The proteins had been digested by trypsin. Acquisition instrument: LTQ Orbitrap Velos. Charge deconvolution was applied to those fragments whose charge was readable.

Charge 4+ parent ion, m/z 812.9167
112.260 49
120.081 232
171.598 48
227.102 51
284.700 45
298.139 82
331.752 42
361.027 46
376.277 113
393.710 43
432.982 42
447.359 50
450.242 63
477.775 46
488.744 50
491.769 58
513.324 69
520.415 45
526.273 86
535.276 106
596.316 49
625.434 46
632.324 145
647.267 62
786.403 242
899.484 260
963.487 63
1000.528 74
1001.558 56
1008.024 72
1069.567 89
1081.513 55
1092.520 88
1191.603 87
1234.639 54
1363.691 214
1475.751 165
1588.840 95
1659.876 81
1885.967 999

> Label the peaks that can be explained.
y1 376.277
y6 963.487
y7 1092.520
y8 1191.603
y8^2 596.316
y11 1475.751
y12 1588.840
y13 1659.876
y15 1885.967
y16^2 1008.024
b3 632.324
b5 786.403
b6 899.484
b7 1000.528
b9 1234.639
b10 1363.691
b8-H2O 1069.567
internal EP 227.102
internal PEA 298.139
imm(F) 120.081

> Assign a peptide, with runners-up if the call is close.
{"(tmt)-IC(pam)DPGLTSFEPEALGNLVEGMDFHK(tmt)": "secure"}

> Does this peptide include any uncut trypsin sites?
There are none.

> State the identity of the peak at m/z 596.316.
m/z 596.316 represents y8^2, namely the last 8 residues (VEGMDFHK), charge 2+.

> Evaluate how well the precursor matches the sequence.
The m/z calculates to 812.9148, so the error is +2.4 ppm.

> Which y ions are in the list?
y1, y6, y7, y8, y11, y12, y13, y15 and y16.